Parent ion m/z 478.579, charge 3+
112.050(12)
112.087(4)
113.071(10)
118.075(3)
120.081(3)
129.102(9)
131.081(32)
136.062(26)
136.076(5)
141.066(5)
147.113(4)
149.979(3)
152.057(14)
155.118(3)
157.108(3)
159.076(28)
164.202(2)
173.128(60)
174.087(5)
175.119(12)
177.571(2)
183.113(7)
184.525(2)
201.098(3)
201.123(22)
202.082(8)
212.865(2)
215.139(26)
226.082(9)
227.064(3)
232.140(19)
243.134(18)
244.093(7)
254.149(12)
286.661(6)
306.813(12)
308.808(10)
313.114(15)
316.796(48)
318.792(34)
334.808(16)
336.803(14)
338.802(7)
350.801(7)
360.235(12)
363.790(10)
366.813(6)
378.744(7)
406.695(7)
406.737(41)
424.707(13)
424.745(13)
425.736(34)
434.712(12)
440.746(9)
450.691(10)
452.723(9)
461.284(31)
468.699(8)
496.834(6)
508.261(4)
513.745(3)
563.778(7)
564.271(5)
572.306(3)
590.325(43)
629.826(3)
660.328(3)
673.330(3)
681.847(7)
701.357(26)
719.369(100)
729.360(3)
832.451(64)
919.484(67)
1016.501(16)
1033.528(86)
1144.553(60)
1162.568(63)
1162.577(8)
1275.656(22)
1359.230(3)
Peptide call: ASLENSLEETKGR - secure
Modifications: none
Calculated monoisotopic mass: 1432.7158 Da
Matched intensity: 64%
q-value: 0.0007
Measured neutral mass: 1432.715 Da
Ions assigned:
imm. R-NH3	112.09
a2	131.08
b2-H2O	141.07
y1-H2O	157.11
b2	159.08
internal-SL-CO	173.13
internal-NS-CO	174.09
y1	175.12
internal-SL-H2O	183.11
internal-SL	201.12
internal-NS	202.08
internal-LE-CO	215.14
internal-EN-H2O	226.08
y2	232.14
internal-LE	243.13
internal-EN	244.09
b3-H2O	254.15
y5-H2O^2	286.66
y3	360.24
y4	461.28
y9-H2O^2	508.26
y5	590.33
y12-NH3^2	673.33
y12^2	681.85
y6-H2O	701.36
y6	719.37
y7	832.45
y8	919.48
y9-NH3	1016.50
y9	1033.53
y10-H2O	1144.55
y10	1162.57
y11	1275.66

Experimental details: Sample species: Homo sapiens. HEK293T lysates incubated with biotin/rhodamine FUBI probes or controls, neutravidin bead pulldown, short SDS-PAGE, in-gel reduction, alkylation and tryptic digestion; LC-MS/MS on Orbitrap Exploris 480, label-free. The proteins underwent trypsin digestion. MS instrument: Orbitrap Exploris 480. Where isotope peaks gave a fragment's charge, it was converted to its singly charged m/z.